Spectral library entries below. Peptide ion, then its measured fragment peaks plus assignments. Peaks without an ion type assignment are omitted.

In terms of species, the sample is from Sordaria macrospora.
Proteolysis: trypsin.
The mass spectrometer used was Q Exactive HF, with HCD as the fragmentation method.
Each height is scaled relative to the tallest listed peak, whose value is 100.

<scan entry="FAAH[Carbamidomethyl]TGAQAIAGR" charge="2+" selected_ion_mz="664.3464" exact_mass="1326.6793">
<masses>844.467 743.417 175.120 219.113 266.125 456.234 484.233 238.129 191.118 120.081 303.178 296.135 1038.547 158.092 585.273 416.265</masses>
<heights>100.0 84.4 37.7 29.7 29.5 26.7 25.8 14.9 12.5 11.2 11.1 9.0 8.6 8.6 8.5 7.9</heights>
<ann>"y9" "y8" "y1" "b2" "internal-AH[Carbamidomethyl]" "a4" "b4" "internal-AH[Carbamidomethyl]-CO" "a2" "F immonium" "y3" "internal-H[Carbamidomethyl]T" "y10" "y1-NH3" "b5" "y4"</ann>
</scan>
ID confidence: 0.90